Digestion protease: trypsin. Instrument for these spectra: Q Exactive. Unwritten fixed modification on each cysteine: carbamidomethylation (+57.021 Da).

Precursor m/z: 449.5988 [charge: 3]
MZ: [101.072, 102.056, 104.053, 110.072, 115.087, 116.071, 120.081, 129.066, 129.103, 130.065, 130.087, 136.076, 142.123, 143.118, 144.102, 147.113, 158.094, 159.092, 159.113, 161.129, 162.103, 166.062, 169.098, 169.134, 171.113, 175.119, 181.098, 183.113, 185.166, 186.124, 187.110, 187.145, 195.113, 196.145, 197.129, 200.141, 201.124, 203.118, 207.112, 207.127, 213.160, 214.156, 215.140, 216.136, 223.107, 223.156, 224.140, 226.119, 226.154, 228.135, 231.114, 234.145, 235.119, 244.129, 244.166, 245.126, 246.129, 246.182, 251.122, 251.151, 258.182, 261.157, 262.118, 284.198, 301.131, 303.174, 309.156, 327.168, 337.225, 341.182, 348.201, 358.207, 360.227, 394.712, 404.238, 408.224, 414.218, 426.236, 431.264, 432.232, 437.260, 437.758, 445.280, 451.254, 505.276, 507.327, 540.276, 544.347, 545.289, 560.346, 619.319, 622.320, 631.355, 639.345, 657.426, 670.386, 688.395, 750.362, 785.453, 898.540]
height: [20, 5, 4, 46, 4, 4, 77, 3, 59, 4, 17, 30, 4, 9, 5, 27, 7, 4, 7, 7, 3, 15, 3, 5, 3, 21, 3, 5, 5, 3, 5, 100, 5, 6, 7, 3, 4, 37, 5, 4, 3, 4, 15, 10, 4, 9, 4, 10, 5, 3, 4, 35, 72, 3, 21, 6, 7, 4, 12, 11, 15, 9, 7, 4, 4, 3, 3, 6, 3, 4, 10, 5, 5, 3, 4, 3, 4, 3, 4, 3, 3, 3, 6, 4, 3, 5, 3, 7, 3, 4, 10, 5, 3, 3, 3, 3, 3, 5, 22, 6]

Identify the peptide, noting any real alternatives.
TLPHLPQTVNVK, 0.99

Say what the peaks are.
147.113 [y1]; 246.182 [y2]; 360.227 [y3]; 560.346 [y5]; 688.395 [y6]; 785.453 [y7]; 898.540 [y8]; 215.140 [b2]; 129.103 [y1-H2O]; 130.087 [y1-NH3]; 670.386 [y6-H2O]; 197.129 [b2-H2O]; 187.145 [a2]; 284.198 [a3]; 309.156 [int(PQT-H2O)]; 327.168 [int(PQT)]; 426.236 [int(PQTV)]; 540.276 [int(PQTVN)]; 639.345 [int(PQTVNV)]; 101.072 [immonium Q]; 110.072 [immonium H]

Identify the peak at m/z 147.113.
Peak m/z 147.113 -> y1: the last residue (K), charge 1+.

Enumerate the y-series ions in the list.
y1, y2, y3, y5, y6, y7 and y8.